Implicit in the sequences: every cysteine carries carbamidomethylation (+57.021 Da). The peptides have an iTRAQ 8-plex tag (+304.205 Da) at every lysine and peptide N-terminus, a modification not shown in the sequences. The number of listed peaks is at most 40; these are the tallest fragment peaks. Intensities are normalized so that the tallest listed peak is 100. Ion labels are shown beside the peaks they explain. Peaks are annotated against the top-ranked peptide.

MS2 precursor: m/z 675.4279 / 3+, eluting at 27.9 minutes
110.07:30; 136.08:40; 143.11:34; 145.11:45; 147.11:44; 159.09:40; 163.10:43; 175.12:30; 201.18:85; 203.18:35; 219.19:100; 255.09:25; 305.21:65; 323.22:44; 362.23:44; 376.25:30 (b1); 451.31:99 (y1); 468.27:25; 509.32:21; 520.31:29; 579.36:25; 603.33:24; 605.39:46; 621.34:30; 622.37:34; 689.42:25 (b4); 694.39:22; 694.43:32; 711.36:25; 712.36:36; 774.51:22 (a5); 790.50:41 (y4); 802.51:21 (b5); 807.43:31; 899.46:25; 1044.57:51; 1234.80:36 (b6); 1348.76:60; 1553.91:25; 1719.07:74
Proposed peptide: ALEALKPELK (0.98)
Elemental formula: C72[13C]21H162N21[15N]3O24 | Precursor mass error: -9.4 ppm | Backbone bonds with an ion: 5 of 9 | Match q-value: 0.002 | Measured neutral mass: 2023.262 Da | Order taken from the database: L2-A4, P7-L9

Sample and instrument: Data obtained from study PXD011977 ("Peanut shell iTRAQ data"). Source organism: Arachis hypogaea. Recorded for this sample: run type: fraction series; material: shell; extract: high-pH reversed-phase peptide fraction; itraq channels: mixed treatment conditions. The protease used was trypsin. MS used: TripleTOF 5600.